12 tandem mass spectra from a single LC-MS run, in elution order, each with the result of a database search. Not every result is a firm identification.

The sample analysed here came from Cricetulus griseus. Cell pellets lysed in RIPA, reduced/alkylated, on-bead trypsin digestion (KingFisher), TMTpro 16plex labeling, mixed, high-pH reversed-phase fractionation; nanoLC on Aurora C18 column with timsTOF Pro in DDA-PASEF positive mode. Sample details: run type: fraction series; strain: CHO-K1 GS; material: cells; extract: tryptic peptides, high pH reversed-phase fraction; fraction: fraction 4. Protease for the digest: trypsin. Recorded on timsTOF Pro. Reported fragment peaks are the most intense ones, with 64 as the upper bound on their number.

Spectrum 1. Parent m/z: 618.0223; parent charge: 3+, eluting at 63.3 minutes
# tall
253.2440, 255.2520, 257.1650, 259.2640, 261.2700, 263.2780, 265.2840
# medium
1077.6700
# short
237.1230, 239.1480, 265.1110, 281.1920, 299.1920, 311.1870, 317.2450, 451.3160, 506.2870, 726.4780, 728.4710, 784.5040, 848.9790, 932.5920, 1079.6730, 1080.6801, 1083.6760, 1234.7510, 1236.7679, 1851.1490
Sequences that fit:
  [TMTpro]-GC[Carbamidomethyl]GFQDK[TMTpro]K[TMTpro], probability 40%
  something else, probability 60%
Fragment assignments: y1 = 451.3160

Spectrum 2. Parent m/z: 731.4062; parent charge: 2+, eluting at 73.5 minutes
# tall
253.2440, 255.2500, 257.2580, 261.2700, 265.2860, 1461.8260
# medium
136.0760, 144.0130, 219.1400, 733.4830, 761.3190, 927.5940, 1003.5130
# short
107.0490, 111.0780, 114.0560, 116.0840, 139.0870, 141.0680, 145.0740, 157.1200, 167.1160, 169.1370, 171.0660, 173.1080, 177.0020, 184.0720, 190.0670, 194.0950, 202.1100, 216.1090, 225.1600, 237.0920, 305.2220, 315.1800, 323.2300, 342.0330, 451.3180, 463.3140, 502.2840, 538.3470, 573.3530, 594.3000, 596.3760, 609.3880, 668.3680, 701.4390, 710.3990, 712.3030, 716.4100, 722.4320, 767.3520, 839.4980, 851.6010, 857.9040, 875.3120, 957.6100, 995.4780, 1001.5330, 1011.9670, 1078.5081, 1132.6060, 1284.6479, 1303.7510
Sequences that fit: no peptide assigned

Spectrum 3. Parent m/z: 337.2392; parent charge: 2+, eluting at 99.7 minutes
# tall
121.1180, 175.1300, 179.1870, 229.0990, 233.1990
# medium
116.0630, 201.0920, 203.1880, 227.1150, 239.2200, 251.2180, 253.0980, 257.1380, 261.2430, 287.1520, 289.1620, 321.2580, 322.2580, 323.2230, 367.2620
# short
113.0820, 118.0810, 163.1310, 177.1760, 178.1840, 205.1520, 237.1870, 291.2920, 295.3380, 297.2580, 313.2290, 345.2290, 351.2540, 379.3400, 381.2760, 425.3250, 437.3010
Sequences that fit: unidentified

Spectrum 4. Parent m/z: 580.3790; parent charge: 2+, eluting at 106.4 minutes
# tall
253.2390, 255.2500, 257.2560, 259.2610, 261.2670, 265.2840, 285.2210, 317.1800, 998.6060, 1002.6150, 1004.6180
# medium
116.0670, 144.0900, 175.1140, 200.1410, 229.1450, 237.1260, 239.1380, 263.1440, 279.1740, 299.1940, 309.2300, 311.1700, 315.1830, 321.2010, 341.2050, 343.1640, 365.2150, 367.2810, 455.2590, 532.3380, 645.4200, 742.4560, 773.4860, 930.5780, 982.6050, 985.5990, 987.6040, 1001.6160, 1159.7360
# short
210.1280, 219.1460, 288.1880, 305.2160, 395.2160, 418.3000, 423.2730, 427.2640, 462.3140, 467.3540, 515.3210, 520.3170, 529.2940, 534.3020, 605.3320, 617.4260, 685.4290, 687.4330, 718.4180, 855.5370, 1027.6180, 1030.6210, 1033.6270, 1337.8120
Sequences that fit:
  [TMTpro]-LGGLQVLR, probability 70%
  something else, probability 30%
Fragment assignments: b1 = 418.3000 | y4 = 515.3210 | b3 = 532.3380 | a4 = 617.4260 | b4 = 645.4200 | y6 = 685.4290 | y7 = 742.4560 | b5 = 773.4860 | b6-NH3 = 855.5370 | p = 1159.7360

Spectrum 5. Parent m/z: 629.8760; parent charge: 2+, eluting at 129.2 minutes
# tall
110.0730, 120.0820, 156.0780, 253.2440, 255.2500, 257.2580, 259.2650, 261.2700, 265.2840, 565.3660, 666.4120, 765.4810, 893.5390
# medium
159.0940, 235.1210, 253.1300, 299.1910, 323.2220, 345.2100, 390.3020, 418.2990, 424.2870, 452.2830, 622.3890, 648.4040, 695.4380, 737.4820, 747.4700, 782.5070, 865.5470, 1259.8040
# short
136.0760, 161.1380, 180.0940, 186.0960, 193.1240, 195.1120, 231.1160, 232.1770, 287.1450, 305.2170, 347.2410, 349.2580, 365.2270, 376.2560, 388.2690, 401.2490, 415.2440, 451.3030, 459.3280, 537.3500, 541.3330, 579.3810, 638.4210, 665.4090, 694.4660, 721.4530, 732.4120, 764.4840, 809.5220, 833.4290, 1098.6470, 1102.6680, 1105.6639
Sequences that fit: none found

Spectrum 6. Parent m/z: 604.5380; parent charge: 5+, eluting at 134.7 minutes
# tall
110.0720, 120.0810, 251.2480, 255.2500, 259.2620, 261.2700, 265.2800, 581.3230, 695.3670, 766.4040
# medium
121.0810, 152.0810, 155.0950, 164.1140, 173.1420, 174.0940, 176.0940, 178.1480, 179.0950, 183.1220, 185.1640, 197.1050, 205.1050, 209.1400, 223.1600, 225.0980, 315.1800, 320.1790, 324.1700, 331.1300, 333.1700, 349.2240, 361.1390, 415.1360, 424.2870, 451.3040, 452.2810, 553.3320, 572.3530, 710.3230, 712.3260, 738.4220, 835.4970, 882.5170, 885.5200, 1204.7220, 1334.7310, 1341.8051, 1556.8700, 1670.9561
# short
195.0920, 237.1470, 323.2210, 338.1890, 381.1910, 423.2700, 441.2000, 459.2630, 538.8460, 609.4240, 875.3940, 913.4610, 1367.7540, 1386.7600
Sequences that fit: unidentified

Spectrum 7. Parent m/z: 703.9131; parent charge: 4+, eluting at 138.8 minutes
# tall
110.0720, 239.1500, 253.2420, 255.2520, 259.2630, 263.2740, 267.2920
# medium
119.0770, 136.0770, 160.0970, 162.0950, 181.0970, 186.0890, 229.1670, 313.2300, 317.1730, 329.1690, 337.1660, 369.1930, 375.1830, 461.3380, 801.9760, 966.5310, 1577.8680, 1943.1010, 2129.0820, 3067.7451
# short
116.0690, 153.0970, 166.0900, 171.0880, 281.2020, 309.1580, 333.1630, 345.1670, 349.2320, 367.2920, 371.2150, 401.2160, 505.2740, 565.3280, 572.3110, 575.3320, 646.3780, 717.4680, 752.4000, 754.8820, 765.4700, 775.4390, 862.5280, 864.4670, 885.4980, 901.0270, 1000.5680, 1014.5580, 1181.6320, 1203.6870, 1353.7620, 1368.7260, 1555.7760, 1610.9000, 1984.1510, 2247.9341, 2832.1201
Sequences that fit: unidentified

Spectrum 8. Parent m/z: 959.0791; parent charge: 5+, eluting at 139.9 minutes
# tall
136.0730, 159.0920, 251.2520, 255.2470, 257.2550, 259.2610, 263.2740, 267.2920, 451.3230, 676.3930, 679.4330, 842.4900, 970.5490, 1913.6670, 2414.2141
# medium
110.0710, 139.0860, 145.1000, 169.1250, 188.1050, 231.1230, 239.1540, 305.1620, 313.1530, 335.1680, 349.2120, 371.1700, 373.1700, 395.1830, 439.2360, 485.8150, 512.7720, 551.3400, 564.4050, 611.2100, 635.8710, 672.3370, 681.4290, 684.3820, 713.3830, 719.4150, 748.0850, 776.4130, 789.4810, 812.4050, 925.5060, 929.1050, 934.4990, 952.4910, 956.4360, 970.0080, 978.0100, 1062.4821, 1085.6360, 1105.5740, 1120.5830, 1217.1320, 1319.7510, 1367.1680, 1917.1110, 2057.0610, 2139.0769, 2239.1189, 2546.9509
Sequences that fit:
  [TMTpro]-TAQALAQLAAQHSQSGSTTTSSWDMGSTTQSPSLVQYDLK[TMTpro], probability 90%
Fragment assignments: imm H = 110.0710 | imm Y = 136.0730 | imm W = 159.0920 | y1 = 451.3230 | y2 = 564.4050 | b4 = 676.3930 | y3 = 679.4330 | b5 = 789.4810 | y4 = 842.4900 | b16-H2O^2+ = 925.5060 | b16^2+ = 934.4990 | y5 = 970.5490 | b17^2+ = 978.0100 | b20-H2O^2+ = 1120.5830 | b24^2+ = 1367.1680 | b19-H2O = 2139.0769 | b22-H2O = 2414.2141

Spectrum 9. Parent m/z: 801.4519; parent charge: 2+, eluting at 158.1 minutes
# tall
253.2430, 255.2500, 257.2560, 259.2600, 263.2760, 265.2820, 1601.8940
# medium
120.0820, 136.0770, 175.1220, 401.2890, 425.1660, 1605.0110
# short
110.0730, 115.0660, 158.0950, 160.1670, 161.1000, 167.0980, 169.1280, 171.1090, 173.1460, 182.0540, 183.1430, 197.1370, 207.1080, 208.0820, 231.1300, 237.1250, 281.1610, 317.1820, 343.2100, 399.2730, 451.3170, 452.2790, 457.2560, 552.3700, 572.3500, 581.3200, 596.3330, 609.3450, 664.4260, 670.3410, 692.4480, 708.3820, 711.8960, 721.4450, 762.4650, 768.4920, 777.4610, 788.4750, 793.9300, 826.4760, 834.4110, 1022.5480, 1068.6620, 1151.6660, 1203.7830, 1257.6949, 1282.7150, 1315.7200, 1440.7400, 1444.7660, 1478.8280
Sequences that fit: unknown

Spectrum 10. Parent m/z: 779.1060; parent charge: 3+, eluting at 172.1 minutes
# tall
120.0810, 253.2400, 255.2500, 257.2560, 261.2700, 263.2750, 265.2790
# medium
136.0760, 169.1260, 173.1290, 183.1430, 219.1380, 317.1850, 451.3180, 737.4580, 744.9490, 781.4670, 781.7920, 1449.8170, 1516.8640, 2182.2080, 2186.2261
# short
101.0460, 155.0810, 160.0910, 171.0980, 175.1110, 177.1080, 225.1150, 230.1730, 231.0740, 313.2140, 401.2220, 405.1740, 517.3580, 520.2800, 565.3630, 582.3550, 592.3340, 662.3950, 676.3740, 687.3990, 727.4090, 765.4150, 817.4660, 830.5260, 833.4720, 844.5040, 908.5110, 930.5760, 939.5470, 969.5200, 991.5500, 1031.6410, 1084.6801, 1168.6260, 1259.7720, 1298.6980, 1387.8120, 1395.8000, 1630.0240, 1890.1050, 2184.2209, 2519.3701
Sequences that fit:
  [TMTpro]-SAGSLFPHHGTFEVIK[TMTpro], probability 30%
  something else, probability 70%
Fragment assignments: imm F = 120.0810 | y1 = 451.3180 | y13^2+ = 908.5110

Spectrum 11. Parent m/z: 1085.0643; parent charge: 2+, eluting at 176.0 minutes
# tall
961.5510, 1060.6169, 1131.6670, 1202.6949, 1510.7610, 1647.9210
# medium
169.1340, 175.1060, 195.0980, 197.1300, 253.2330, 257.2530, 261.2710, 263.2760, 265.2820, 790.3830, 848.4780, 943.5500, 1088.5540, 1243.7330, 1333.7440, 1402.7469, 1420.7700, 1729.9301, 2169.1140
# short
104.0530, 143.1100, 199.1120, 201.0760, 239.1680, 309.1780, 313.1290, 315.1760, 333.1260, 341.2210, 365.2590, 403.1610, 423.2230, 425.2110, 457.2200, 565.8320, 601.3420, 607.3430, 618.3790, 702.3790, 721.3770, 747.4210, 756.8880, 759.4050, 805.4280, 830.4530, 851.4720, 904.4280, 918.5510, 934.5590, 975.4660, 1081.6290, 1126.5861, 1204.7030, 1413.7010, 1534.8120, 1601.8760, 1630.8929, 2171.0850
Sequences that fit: unassigned

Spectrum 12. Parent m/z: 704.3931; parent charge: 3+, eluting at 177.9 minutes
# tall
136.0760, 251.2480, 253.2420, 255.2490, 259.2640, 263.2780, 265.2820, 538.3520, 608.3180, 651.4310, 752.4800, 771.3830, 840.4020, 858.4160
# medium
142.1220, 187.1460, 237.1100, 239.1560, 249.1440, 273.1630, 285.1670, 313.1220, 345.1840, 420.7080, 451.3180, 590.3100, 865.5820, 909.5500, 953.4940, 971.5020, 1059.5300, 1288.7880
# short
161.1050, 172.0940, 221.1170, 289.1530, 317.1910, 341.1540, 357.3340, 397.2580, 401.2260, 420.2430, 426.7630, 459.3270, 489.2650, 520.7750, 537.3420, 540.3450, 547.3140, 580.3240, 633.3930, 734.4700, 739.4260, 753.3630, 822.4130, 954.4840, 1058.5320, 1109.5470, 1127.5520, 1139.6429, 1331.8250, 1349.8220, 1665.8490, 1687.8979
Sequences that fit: unidentified